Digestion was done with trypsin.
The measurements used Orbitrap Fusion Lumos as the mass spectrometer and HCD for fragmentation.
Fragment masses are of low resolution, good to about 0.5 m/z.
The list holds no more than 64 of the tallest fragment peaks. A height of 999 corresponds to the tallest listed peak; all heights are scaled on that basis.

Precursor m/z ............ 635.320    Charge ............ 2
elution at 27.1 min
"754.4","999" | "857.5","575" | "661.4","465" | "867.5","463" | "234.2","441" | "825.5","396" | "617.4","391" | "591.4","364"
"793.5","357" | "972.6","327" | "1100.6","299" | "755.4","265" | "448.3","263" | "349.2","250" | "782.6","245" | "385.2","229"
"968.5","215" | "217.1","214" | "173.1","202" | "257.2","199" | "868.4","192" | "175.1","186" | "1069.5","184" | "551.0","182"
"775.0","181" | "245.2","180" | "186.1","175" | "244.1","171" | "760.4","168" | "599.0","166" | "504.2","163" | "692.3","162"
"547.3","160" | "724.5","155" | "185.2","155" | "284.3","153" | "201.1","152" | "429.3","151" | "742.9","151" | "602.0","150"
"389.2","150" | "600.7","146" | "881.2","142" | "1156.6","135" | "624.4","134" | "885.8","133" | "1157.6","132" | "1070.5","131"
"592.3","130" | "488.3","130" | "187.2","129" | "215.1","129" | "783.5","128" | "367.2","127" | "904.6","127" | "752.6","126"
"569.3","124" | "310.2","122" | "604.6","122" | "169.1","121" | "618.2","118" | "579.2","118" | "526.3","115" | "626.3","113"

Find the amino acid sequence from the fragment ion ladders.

Neutral precursor mass: 1268.625 Da, from m/z 635.320 at charge 2+.

y ladder (C-terminus first), start = water + proton (19.018):
y? 389.2: +370.2 = unidentified residues
y? 504.2: +115.0 = D
y? 591.4: +87.2 = S
y? 754.4: +163.0 = Y
y? 867.5: +113.1 = L/I
y? 968.5: +101.0 = T
y? 1069.5: +101.0 = T
y? 1156.6: +87.1 = S
Gap between the last y ion and the whole peptide (MH+): 113.0 = L/I

Together the steps give LSTTLYSD(370.2 Da), with each open stretch written as its mass. Leu and Ile weigh the same, so both are written L.

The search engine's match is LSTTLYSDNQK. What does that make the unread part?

The gap of 370.2 is NQK, calculated 370.196.
Total: 1268.625 Da calculated, 1268.625 Da from the precursor.

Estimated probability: 99%
Marked peaks:
201.1	b2
257.2	y2-H2O
284.3	b3-H2O
385.2	b4-H2O
389.2	y3
488.3	a5
504.2	y4
591.4	y5
592.3	y5 isotope
626.3	parent-H2O(2+)
661.4	b6-H2O
754.4	y6
755.4	y6 isotope
867.5	y7
868.4	y7 isotope
968.5	y8
1069.5	y9
1070.5	y9 isotope
1156.6	y10